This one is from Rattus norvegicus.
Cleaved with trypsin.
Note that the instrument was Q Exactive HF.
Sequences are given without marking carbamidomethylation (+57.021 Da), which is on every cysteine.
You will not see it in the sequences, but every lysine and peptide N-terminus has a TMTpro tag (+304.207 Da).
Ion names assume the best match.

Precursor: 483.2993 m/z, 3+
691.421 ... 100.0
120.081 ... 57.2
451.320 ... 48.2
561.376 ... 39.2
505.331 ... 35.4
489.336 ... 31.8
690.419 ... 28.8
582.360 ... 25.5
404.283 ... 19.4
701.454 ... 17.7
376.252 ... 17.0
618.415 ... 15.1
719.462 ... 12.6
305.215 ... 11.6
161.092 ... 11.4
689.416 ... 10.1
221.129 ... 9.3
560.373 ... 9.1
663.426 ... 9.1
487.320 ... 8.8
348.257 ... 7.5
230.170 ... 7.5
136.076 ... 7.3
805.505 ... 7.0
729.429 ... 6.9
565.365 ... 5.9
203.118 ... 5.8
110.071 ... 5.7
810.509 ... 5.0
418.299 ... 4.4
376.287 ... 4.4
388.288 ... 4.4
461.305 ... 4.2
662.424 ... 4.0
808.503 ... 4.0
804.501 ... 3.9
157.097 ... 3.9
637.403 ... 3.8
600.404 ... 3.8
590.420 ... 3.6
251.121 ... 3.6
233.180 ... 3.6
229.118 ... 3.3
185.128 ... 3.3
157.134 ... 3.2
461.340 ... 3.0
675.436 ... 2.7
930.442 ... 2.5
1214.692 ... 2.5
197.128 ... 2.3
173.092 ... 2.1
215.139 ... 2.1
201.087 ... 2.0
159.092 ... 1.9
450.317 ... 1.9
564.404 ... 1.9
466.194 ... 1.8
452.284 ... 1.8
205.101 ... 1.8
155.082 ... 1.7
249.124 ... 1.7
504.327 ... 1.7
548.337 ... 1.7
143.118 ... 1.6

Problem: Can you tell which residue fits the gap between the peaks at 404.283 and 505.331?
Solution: Measured gap 101.048 versus residue mass 101.048: a match to threonine (T).

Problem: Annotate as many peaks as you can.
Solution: 120.081 Imm-F, 305.215 cleaved tag, 376.287 a1, 404.283 b1, 451.320 y1, 487.320 b2-H2O, 505.331 b2, 582.360 y2, 590.420 a3, 600.404 b3-H2O, 618.415 b3, 701.454 b4-H2O, 719.462 b4, 729.429 y3

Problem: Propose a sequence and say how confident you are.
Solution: VTITFMK (prob. 0.99)

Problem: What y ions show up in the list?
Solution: y1, y2 and y3.

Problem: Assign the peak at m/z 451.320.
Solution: m/z: 451.320 | Ion: y1 | Description: the last residue (K), charge 1+

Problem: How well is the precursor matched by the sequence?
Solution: The error is -0.3 ppm relative to the theoretical m/z of 483.2995.